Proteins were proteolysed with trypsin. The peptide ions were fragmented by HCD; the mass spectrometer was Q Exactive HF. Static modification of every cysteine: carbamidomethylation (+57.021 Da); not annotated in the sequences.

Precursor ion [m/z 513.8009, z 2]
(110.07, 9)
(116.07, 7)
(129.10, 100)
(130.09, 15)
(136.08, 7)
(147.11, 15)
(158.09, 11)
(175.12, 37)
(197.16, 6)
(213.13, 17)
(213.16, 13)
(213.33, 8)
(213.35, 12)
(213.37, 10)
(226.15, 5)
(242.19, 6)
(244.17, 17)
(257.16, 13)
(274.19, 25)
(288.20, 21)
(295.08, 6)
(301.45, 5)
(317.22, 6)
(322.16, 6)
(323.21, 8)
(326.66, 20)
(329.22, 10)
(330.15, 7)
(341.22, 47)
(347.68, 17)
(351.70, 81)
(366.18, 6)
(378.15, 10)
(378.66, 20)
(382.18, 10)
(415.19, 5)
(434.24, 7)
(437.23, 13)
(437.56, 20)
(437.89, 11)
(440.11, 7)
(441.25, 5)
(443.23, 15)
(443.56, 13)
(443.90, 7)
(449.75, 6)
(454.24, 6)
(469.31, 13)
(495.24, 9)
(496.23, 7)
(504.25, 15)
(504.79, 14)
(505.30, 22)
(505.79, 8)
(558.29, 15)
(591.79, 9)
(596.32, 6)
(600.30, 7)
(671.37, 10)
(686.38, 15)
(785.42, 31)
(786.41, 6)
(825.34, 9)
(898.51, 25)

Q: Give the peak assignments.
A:
129.10,y1-H2O+
130.09,y1-NH3+
147.11,y1+
213.13,b4-H2O++
226.15,y2-H2O+
242.19,b2+
244.17,y2+
323.21,y3-H2O+
341.22,y3+
449.75,y8++
469.31,y4+
504.79,prec-H2O++
558.29,b5+
671.37,y6+
686.38,b6+
785.42,y7+
898.51,y8+

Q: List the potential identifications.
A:
1. KLNSDKPPK (99%)

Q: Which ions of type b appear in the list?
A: b2, b5 and b6.